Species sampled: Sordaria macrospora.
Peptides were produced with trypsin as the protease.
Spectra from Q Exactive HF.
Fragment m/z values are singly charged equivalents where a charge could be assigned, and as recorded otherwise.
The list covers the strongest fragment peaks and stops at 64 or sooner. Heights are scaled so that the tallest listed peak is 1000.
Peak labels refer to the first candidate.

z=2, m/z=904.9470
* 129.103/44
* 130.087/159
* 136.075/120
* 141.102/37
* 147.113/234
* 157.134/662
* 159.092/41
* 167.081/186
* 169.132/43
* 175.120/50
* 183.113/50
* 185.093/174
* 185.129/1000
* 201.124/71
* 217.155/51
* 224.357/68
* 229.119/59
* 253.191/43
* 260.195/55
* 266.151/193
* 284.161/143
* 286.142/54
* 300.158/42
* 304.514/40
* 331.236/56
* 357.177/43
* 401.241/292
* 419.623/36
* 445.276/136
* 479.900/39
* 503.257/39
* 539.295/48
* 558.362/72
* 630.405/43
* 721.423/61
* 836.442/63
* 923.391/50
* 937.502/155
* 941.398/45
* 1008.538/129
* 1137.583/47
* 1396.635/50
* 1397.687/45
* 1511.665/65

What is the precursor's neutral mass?
The neutral mass is 1807.879 Da, from (m/z − 1.00728) × 2.

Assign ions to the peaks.
m/z 147.11: y1 +K
m/z 260.20: y2 +L
m/z 331.24: y3 +A
m/z 445.28: y4 +N
m/z 558.36: y5 +L
m/z 721.42: y6 +Y
m/z 836.44: y7 +D
m/z 937.50: y8 +T
m/z 1008.54: y9 +A
m/z 1137.58: y10 +E
m/z 1511.67: y14
m/z 185.13: b2 +IA
m/z 129.10: y1-H2O
m/z 130.09: y1-NH3
m/z 157.13: a2
m/z 201.12: internal LD-CO
m/z 229.12: internal LD
m/z 286.14: internal LDG
m/z 300.16: internal ALD
m/z 357.18: internal ALDG
m/z 136.08: imm Y

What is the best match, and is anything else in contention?
1. IALDGSDEATDYLNALK	99%